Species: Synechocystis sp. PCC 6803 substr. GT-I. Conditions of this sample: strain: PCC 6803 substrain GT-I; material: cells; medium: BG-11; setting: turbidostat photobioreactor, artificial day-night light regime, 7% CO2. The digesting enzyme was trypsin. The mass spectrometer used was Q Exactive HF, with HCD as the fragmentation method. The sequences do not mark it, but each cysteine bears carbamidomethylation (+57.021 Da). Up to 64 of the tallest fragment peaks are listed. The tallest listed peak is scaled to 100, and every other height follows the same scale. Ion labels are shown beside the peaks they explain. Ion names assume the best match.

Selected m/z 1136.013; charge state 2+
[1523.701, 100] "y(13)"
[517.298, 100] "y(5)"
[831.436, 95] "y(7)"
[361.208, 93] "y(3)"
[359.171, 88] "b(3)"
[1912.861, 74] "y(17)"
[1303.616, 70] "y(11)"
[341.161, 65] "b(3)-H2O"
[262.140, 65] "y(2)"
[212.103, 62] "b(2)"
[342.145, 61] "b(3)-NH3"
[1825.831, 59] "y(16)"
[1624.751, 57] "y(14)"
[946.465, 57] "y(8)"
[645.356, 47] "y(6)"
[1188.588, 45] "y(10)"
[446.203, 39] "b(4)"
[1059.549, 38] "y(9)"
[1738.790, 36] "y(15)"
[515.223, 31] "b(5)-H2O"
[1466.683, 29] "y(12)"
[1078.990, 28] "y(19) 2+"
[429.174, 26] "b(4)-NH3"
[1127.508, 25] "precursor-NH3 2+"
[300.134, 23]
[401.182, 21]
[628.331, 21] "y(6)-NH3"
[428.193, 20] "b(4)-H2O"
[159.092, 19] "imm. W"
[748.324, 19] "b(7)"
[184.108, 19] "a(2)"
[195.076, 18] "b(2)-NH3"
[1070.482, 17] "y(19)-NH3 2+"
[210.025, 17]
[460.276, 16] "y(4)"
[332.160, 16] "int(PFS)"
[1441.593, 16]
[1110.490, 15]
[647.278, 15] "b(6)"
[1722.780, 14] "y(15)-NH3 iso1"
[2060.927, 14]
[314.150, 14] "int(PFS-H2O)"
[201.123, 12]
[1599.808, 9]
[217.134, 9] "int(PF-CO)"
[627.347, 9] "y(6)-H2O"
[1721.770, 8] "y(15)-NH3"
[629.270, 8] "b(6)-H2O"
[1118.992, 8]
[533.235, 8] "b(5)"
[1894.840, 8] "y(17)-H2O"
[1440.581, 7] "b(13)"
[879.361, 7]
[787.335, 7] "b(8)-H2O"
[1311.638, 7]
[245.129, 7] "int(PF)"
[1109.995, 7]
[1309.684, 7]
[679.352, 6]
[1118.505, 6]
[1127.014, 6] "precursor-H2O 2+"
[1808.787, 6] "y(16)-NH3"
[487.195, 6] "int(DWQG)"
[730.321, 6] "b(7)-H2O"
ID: NPFSSNTGYDELDWQGVVDK
P(correct): 0.99
Other possibilities: none
Matched intensity: 91% | Protein's organism: Synechocystis sp. | Observed mass: 2270.011 Da | Order taken from the database: D19-K20